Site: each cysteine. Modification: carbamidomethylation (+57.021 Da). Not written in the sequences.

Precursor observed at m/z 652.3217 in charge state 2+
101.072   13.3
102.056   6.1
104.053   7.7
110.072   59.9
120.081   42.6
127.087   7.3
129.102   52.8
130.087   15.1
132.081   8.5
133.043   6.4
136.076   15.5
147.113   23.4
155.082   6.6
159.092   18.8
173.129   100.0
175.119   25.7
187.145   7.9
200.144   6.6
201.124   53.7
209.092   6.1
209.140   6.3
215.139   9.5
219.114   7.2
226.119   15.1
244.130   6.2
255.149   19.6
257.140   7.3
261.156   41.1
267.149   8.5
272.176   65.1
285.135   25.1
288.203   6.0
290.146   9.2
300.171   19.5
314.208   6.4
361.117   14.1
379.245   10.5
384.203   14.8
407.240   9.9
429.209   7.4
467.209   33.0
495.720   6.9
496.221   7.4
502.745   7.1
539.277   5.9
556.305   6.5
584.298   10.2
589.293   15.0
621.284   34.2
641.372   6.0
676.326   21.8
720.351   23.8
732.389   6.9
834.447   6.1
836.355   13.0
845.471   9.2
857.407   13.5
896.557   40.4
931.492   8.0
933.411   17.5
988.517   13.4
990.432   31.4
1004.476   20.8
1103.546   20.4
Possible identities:
1. WIFHVGTSDNK - highly likely
2. SLLGPCSGIEDR - less likely
More than one peptide fits the precursor and some of the fragments.
Chemical formula: C60H86N16O17
Calculated monoisotopic mass: 1302.6357 Da
Mass error: -5.2 ppm
Explained intensity: 41%
Organism: Dicentrarchus labrax
Observed mass: 1302.629 Da
Identified fragments, taking the likeliest candidate:
mz,ion
110.072,imm(H)
120.081,imm(F)
129.102,y1-H2O
130.087,y1-NH3
147.113,y1
159.092,imm(W)
244.130,y2-NH3
261.156,y2
272.176,a2
300.171,b2
384.203,internal FHV
429.209,y8++
502.745,y9++
556.305,a4
584.298,b4
621.284,y6
720.351,y7
857.407,y8
1004.476,y9

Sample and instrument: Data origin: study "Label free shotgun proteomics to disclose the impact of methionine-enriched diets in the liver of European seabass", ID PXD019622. Organism: Dicentrarchus labrax. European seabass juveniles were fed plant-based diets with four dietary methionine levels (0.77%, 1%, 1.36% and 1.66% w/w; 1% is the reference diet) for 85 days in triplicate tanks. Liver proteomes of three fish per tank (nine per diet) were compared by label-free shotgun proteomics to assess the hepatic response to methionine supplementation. Sample details: material: liver; time: 85 days of feeding. Proteolysis: trypsin. Recorded on Q Exactive.